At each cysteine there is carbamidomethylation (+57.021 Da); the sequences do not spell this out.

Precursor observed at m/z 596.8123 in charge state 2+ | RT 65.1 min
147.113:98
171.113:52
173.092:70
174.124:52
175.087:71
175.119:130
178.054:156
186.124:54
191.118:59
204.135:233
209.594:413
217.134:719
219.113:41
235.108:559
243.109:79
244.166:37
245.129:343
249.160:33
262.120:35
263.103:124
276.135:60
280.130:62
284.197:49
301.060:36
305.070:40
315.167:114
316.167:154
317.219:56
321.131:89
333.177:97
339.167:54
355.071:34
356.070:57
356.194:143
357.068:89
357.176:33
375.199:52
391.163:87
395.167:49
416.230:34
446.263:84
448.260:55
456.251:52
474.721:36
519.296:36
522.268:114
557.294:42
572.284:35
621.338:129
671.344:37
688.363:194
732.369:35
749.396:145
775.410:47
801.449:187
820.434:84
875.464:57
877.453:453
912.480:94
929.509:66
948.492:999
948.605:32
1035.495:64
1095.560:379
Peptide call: PFAGAQVFAER (confidence 99%)
Modified residues: none
Molecular formula: C55H81N15O15
Monoisotopic mass: 1191.6037 Da
Mass error: +5.4 ppm
Backbone bonds with an ion: 9 of 10
Species: Mus musculus
Measured neutral mass: 1191.610 Da
Stretches of unproven order: A9-E10
Peak identities:
147.113:98 (n/a)
171.113:52 (n/a)
173.092:70 (n/a)
174.124:52 (n/a)
175.087:71 (n/a)
175.119:130 (y1)
178.054:156 (n/a)
186.124:54 (n/a)
191.118:59 (int(FA-CO))
204.135:233 (n/a)
209.594:413 (n/a)
217.134:719 (a2)
219.113:41 (int(FA))
235.108:559 (n/a)
243.109:79 (n/a)
244.166:37 (n/a)
245.129:343 (b2)
249.160:33 (n/a)
262.120:35 (n/a)
263.103:124 (n/a)
276.135:60 (int(FAG))
280.130:62 (n/a)
284.197:49 (n/a)
301.060:36 (n/a)
305.070:40 (n/a)
315.167:114 (n/a)
316.167:154 (b3)
317.219:56 (n/a)
321.131:89 (n/a)
333.177:97 (n/a)
339.167:54 (n/a)
355.071:34 (n/a)
356.070:57 (n/a)
356.194:143 (int(GAQV))
357.068:89 (n/a)
357.176:33 (n/a)
375.199:52 (y3)
391.163:87 (n/a)
395.167:49 (n/a)
416.230:34 (n/a)
446.263:84 (n/a)
448.260:55 (n/a)
456.251:52 (n/a)
474.721:36 (n/a)
519.296:36 (n/a)
522.268:114 (y4)
557.294:42 (n/a)
572.284:35 (b6)
621.338:129 (y5)
671.344:37 (n/a)
688.363:194 (n/a)
732.369:35 (y6-NH3)
749.396:145 (y6)
775.410:47 (n/a)
801.449:187 (n/a)
820.434:84 (y7)
875.464:57 (n/a)
877.453:453 (y8)
912.480:94 (n/a)
929.509:66 (n/a)
948.492:999 (y9)
948.605:32 (n/a)
1035.495:64 (n/a)
1095.560:379 (y10)

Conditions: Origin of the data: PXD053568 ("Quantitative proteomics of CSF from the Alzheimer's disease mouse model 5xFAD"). The biological source of the sample is Mus musculus. Sample details: material: cerebrospinal fluid. The digesting enzyme was trypsin. The instrument in this experiment was Q Exactive HF; ions were fragmented by HCD.